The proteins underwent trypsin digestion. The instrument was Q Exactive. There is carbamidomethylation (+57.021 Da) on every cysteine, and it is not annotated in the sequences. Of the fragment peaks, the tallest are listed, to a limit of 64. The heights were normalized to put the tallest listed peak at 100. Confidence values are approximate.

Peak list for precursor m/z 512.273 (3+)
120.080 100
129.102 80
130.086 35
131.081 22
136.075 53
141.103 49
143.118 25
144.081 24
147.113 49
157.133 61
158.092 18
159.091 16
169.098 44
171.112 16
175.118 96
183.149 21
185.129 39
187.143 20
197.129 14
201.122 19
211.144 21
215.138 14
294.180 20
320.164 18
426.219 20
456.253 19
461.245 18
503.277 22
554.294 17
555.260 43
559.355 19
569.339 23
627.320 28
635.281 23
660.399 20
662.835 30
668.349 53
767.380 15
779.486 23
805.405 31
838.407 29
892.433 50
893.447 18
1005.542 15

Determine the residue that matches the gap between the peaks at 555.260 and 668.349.
For a gap of 113.089, the match is leucine or isoleucine (L/I), with residue mass 113.084.

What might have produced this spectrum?
LPAFTLSHLENHR
P(correct): 99%

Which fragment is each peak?
175.12 -> y1, 426.22 -> y3, 555.26 -> y4, 668.35 -> y5, 805.41 -> y6, 892.43 -> y7, 627.32 -> y10²⁺, 662.84 -> y11²⁺, 211.14 -> b2, 158.09 -> y1-NH3, 183.15 -> a2, 120.08 -> immonium F

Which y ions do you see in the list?
y1, y3, y4, y5, y6, y7, y10 and y11.

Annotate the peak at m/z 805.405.
The peak at m/z 805.405 is y6: the last 6 residues (HLENHR), charge 1+.

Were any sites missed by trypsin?
The peptide contains none.

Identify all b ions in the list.
b2.